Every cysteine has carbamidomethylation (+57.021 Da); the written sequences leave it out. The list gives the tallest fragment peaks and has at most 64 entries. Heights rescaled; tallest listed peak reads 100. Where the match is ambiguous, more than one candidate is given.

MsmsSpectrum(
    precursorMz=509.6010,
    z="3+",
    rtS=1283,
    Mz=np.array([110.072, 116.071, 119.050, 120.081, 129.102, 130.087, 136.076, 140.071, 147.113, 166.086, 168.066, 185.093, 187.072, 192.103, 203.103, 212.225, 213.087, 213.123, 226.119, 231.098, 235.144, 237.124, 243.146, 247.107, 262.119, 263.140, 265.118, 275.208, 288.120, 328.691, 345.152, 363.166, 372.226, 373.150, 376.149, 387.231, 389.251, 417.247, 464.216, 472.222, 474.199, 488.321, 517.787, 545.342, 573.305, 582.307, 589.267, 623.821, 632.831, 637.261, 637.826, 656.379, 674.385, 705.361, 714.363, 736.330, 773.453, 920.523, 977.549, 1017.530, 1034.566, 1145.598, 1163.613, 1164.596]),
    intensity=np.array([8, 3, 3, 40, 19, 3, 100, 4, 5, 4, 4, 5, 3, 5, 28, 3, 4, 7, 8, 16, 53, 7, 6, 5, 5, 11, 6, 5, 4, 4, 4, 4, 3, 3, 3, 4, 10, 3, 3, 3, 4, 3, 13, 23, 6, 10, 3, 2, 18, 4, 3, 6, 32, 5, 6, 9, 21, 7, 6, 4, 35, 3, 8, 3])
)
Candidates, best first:
1) VYTEGGFVEGVNKK	99%
PTMs: none
Mass error: +2.3 ppm
Matched intensity: 86%
Protein: Bile salt-activated lipase (CEL, P19835)
Location: 26-39
Protein's organism: Homo sapiens
Order not fixed by the main ion series: none
Peak assignments:
  147.11 y1
  275.21 y2
  389.25 y3
  488.32 y4
  545.34 y5
  674.39 y6
  773.45 y7
  387.23 y7++
  920.52 y8
  977.55 y9
  1034.57 y10
  517.79 y10++
  1163.61 y11
  582.31 y11++
  632.83 y12++
  714.36 y13++
  263.14 b2
  129.10 y1-H2O
  130.09 y1-NH3
  372.23 y3-NH3
  656.38 y6-H2O
  328.69 y6-H2O++
  1017.53 y10-NH3
  1145.60 y11-H2O
  573.31 y11-H2O++
  623.82 y12-H2O++
  705.36 y13-H2O++
  589.27 b6-H2O
  736.33 b7-H2O
  235.14 a2
  187.07 internal EG
  203.10 internal TE-CO
  213.09 internal TE-H2O
  231.10 internal TE
  237.12 internal YT-CO
  243.15 internal NK
  247.11 internal YT-H2O
  262.12 internal GGF
  265.12 internal YT
  288.12 internal TEG
  120.08 immonium F
  136.08 immonium Y

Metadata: The sample analysed here came from Homo sapiens. Sample conditions: material: breast milk. Precursors were fragmented using HCD.